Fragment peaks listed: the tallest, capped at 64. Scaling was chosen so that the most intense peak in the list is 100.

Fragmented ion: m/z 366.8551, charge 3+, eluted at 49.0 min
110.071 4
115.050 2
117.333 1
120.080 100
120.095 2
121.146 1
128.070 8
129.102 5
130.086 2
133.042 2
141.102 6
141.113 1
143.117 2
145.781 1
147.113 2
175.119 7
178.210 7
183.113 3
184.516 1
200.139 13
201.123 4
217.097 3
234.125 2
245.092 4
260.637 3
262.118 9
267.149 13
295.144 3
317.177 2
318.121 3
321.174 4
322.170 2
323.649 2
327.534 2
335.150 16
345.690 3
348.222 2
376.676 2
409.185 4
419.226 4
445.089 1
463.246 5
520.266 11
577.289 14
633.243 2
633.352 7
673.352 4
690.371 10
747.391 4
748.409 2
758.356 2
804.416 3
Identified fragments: 175.119 is y1 +R | 335.150 is y2 +C[Carbamidomethyl] | 577.289 is y3 +K[GG] | 690.371 is y4 +I | 345.690 is y4^2 | 804.416 is y5 +N | 295.144 is b2 +FF | 409.185 is b3 +N | 318.121 is y2-17 | 673.352 is y4-17 | 267.149 is a2 | 234.125 is int. FN-28 | 262.118 is int. FN | 120.080 is imm(F) | 133.042 is imm(C(cam))
Suggested sequence: FFNIK[GG]C[Carbamidomethyl]R [99%]
PTMs: a diglycine remnant of ubiquitin on K5 and carbamidomethylation on C6
Molecular formula: C49H75N15O12S
Monoisotopic mass: 1097.5440 Da
Error: -0.5 ppm
Matched intensity: 60%
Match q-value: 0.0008
Neutral mass: 1097.543 Da
Order taken from the database: none

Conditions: Source species: Homo sapiens. HEK293T lysates trypsin-digested; K-ε-GG ubiquitin remnant peptides enriched (PTMScan kit); EASY-nLC 1200 C18 120-min gradient; Orbitrap Fusion Lumos DDA, HCD 30%. Conditions of this sample: strain: HEK293T; material: cells; genotype: mysterin RZ finger mutant (H4509A) overexpression; extract: K-ε-GG ubiquitin remnant peptide enrichment. Proteolytic enzyme: trypsin. Data were collected with HCD fragmentation on Orbitrap Fusion Lumos.